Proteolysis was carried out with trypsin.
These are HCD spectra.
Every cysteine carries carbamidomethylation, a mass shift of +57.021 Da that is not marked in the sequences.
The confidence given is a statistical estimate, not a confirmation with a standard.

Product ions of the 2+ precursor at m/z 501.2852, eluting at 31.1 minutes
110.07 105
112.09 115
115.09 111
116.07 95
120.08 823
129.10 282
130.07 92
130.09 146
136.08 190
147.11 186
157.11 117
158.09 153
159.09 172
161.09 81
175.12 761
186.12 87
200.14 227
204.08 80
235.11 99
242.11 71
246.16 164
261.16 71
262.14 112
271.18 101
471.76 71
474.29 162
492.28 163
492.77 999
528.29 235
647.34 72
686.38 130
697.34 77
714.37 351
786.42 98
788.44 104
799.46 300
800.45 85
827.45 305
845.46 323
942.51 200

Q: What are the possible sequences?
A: RGNLSWLR
Posterior probability: 0.99
Also possible: none

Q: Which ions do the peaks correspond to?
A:
- 112.09: R-NH3 immonium
- 157.11: y1-H2O
- 158.09: y1-NH3
- 159.09: W immonium
- 175.12: y1
- 271.18: y2-NH3
- 492.28: precursor-H2O²⁺
- 492.77: precursor-NH3²⁺
- 528.29: b5
- 697.34: b6-NH3
- 714.37: b6
- 788.44: y6
- 799.46: a7
- 827.45: b7
- 845.46: y7